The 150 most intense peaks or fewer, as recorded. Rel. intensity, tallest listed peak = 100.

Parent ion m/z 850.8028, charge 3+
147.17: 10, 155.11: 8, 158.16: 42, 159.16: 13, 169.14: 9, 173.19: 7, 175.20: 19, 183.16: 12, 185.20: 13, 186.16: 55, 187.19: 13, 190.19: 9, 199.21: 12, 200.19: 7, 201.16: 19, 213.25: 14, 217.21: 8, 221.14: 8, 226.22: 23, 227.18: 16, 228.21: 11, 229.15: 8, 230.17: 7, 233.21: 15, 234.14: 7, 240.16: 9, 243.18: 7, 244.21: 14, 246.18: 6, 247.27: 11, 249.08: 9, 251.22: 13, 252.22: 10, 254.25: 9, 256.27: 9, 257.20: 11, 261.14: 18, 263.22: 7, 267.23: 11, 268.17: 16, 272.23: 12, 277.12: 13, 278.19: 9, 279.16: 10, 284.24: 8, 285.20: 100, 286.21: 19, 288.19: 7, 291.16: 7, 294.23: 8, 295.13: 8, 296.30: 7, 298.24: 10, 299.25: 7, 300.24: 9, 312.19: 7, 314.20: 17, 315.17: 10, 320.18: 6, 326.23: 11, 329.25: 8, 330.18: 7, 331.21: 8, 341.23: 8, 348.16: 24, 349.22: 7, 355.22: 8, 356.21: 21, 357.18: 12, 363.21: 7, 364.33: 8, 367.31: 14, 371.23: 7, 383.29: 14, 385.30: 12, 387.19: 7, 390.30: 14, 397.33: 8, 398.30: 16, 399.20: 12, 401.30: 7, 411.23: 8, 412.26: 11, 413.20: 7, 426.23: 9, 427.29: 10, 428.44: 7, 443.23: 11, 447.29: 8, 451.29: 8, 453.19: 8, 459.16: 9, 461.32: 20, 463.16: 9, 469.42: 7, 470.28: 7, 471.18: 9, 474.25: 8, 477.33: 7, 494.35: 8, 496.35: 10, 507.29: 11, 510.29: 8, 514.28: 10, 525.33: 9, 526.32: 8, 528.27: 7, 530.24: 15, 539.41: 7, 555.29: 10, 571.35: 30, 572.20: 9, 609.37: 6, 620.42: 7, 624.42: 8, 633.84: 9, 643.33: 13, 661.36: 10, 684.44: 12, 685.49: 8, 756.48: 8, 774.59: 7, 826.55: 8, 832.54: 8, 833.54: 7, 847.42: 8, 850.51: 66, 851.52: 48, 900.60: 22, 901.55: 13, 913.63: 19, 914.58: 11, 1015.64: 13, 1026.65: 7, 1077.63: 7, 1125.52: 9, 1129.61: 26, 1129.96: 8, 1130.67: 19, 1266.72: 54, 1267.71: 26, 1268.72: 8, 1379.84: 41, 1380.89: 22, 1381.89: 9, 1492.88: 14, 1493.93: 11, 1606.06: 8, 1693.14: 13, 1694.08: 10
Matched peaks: 175.20 = y1 +R, 474.25 = y4 +LSV, 571.35 = y5 +P, 684.44 = y6 +L, 900.60 = y8 +SE, 1015.64 = y9 +D, 1129.61 = y10 +N, 1266.72 = y11 +H, 633.84 = y11^2, 1379.84 = y12 +I, 1492.88 = y13 +I, 1606.06 = y14 +L, 1693.14 = y15 +S, 186.16 = b2 +NA, 285.20 = b3 +V, 398.30 = b4 +L, 256.27 = y2-H2O, 169.14 = b2-NH3, 267.23 = b3-H2O, 268.17 = b3-NH3, 528.27 = b5-NH3, 158.16 = a2, 257.20 = a3 or y2-NH3, 572.20 = y5 iso1, 901.55 = y8 iso1, 1267.71 = y11 iso1, 1380.89 = y12 iso1, 1493.93 = y13 iso1, 1694.08 = y15 iso1
Possible sequences:
#1 NAVLFEAISLIIHNDSELPLSVR	0.99
Modified residues: none; Monoisotopic mass: 2549.3853 Da; Error: +0.5 ppm; Share of listed intensity explained: 33%; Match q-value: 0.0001; Protein match: AP-2 complex subunit alpha (411147, A0A7M7R6R9); Organism: Apis mellifera

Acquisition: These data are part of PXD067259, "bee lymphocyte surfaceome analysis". Organism(s): Apis mellifera. The sample: material: hemocytes; extract: cell-surface tryptic shaving peptides. Proteins were cut into peptides with trypsin. Data were collected with HCD fragmentation on Orbitrap Exploris 240. MS2 resolution: low (0.5 m/z tolerance).